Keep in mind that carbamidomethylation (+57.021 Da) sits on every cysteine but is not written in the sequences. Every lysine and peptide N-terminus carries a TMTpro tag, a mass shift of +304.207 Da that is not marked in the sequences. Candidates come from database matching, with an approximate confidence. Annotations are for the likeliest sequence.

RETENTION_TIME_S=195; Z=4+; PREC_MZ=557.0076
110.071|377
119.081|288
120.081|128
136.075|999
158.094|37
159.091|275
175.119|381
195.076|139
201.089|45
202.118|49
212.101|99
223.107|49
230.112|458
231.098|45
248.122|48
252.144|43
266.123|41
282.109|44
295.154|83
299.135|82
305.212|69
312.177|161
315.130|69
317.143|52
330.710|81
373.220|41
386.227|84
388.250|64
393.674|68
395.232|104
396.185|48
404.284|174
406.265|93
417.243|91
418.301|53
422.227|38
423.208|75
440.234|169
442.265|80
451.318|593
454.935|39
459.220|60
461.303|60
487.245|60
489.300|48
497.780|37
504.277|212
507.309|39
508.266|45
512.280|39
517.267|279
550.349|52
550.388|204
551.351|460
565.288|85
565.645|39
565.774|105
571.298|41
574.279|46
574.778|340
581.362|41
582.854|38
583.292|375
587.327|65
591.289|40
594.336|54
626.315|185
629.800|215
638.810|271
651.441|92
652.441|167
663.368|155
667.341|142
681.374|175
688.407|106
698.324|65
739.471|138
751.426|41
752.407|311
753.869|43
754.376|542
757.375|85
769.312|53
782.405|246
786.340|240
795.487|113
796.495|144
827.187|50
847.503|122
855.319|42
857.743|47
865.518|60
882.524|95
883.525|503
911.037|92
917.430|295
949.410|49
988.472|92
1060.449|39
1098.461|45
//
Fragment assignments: 110.071 [imm. H], 120.081 [imm. F], 136.075 [imm. Y], 158.094 [y1-NH3], 159.091 [imm. W], 175.119 [y1], 231.098 [int. TE], 266.123 [int. QH], 295.154 [y2-NH3], 305.212 [whole tag], 312.177 [y2], 317.143 [y6+++], 386.227 [b4-H2O++], 393.674 [y5++], 395.232 [b4++], 404.284 [b1], 422.227 [y3-H2O], 423.208 [y3-NH3], 440.234 [y3], 508.266 [b6-H2O++], 517.267 [b6++], 551.351 [b2], 565.774 [b7-H2O++], 574.778 [b7++], 626.315 [y4], 629.800 [b8-H2O++], 638.810 [b8++], 688.407 [b3], 769.312 [y11++], 786.340 [y5], 949.410 [y6], 1060.449 [y7-NH3]
Matches:
- VFHTEDDQYCWQHR, 99%
Modifications: only the fixed ones | Formula: C92[13C]7H138N26[15N]2O29S | Theoretical neutral mass: 2224.0081 Da | Mass error: -3.0 ppm | Matched intensity: 41% | Species: Homo sapiens | Observed mass: 2224.001 Da | Order not fixed by the main ion series: E5-D6

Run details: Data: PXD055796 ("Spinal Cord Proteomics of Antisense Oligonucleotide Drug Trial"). This sample is of Homo sapiens origin. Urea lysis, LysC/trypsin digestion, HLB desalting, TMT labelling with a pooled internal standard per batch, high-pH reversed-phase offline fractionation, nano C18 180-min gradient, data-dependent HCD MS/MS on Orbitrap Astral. Experimental condition: run type: fraction series; material: spinal cord tissue; extract: high-pH reversed-phase peptide fraction; fraction: 62. Protease used: trypsin. Instrument: Orbitrap Astral (fragmentation by HCD).